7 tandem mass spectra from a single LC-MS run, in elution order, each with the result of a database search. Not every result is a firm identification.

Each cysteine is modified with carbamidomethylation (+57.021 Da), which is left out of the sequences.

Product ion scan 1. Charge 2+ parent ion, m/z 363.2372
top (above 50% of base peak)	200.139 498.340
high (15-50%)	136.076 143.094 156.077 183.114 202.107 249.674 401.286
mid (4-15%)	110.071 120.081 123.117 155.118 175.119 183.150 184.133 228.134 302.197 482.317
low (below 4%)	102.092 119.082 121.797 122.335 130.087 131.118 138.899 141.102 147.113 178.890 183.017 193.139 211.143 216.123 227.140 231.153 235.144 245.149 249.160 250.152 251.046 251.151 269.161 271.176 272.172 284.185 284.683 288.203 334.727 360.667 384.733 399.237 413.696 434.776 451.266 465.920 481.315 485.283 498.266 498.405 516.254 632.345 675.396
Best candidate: no peptide assigned

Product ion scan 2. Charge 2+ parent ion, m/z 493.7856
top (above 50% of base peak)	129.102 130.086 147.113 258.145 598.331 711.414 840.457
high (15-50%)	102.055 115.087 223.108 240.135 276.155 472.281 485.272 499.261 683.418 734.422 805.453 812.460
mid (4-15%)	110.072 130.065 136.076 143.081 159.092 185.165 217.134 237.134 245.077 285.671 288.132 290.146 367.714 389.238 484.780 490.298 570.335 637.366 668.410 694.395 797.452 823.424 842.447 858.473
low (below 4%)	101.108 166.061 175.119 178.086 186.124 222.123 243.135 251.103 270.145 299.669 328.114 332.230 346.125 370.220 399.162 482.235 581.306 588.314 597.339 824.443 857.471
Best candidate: no confident match

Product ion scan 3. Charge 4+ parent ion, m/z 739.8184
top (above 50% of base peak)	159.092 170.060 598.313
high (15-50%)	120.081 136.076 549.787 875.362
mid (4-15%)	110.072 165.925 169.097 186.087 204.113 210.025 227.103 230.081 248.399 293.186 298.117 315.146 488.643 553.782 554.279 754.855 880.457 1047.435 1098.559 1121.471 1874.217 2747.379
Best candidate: none found

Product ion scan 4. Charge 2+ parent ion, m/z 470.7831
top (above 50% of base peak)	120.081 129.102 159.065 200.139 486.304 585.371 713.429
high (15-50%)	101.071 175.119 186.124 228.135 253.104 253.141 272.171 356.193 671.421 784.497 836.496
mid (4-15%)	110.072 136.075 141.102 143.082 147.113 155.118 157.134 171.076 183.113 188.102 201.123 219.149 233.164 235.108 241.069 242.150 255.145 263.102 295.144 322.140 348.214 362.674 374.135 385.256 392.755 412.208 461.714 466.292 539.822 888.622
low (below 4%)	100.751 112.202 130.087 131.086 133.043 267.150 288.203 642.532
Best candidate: NLQLSLPR - moderate
Fragment annotation: imm(Q) = 101.071, y1 = 175.119, a2 = 200.139, b2 = 228.135, y2-NH3 = 255.145, y2 = 272.171, y6-H2O^2+ = 348.214, b3 = 356.193, y3 = 385.256, y5 = 585.371, y6 = 713.429

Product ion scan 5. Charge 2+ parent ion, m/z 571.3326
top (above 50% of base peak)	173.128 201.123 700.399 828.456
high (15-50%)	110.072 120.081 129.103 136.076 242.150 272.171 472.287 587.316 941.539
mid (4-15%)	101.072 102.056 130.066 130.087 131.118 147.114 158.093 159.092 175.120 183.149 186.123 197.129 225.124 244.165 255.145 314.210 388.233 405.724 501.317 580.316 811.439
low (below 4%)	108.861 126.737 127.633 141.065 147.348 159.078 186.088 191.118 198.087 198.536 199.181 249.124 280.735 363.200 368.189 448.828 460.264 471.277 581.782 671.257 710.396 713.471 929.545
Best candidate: none found

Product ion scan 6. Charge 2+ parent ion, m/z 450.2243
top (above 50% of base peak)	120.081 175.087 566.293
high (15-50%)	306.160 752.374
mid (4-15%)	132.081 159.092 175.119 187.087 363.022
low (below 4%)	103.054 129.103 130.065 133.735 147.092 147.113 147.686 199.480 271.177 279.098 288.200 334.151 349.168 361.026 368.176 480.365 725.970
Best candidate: no peptide assigned

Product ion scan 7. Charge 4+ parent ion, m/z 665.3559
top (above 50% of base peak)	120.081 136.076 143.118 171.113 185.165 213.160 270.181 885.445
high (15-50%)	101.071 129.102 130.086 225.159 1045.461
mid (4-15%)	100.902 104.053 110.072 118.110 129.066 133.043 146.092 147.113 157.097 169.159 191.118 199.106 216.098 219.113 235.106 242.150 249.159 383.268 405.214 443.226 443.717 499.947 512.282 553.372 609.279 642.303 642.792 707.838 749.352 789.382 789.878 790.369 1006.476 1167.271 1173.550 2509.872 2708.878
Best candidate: not identified

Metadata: Sample species: Macaca mulatta. Sample details: material: cerebrospinal fluid. Digestion protease: trypsin. Spectra were recorded on Q Exactive using HCD fragmentation.